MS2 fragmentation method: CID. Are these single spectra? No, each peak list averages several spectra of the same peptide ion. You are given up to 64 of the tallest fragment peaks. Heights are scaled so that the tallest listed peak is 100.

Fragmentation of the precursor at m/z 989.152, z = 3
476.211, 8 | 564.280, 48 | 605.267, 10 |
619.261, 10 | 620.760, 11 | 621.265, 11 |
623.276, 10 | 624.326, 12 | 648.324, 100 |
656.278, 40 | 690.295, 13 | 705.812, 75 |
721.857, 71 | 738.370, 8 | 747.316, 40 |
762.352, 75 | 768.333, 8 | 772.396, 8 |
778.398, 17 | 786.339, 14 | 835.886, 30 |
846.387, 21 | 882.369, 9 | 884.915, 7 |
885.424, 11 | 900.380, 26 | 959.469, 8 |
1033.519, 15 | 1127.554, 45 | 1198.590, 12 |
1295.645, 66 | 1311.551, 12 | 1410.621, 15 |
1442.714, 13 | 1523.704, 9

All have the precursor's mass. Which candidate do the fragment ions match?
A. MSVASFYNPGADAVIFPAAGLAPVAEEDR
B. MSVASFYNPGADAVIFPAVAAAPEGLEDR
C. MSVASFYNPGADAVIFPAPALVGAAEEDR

Candidate C. Looking at matched b and y ions, we get 17 for A, 16 for B and 21 for C.

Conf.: 99%
Interpreted peaks:
619.261	y5
690.295	y6
747.316	y7
846.387	y8
959.469	y9
1127.554	y11
564.280	y11++
1198.590	y12
1295.645	y13
648.324	y13++
1442.714	y14
721.857	y14++
778.398	y15++
1033.519	y21++
476.211	b5
623.276	b6
786.339	b7
900.380	b8
1311.551	b13
1410.621	b14
1523.704	b15
605.267	b6-H2O
768.333	b7-H2O
882.369	b8-H2O